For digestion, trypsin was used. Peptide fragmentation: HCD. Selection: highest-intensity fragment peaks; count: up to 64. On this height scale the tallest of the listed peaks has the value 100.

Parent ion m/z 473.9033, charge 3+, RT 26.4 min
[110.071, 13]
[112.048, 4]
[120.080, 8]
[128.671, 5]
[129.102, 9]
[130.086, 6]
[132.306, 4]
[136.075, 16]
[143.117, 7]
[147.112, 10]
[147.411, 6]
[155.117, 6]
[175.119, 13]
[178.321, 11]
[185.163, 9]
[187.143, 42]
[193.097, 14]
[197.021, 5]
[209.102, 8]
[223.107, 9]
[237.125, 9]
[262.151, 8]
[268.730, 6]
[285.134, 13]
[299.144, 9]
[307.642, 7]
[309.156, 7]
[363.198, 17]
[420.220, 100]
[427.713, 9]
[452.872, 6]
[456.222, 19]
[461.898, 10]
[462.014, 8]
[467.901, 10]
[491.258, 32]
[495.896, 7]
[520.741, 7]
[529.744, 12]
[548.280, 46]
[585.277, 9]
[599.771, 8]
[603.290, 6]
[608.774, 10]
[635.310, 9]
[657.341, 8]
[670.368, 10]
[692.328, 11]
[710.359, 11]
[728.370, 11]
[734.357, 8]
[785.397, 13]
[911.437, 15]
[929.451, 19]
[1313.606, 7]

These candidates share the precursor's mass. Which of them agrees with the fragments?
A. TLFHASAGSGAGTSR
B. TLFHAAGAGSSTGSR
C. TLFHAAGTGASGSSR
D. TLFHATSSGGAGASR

Answer: A (TLFHASAGSGAGTSR).

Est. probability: 99%
Assigned peaks:
  110.071 H immonium
  120.080 F immonium
  175.119 y(1)
  187.143 a(2)
  209.102 int HA
  237.125 y(5)-H2O^2
  262.151 y(2)
  285.134 int FH
  309.156 y(7)-H2O^2
  363.198 y(3)
  420.220 y(4)
  427.713 b(9)-H2O^2
  456.222 b(10)-H2O^2
  467.901 precursor-H2O^3
  491.258 y(5)
  520.741 y(12)-H2O^2
  529.744 y(12)^2
  548.280 y(6)
  603.290 y(13)^2
  635.310 y(7)
  657.341 b(6)
  692.328 y(8)
  710.359 b(7)-H2O
  728.370 b(7)
  785.397 b(8)
  911.437 b(10)-H2O
  929.451 b(10)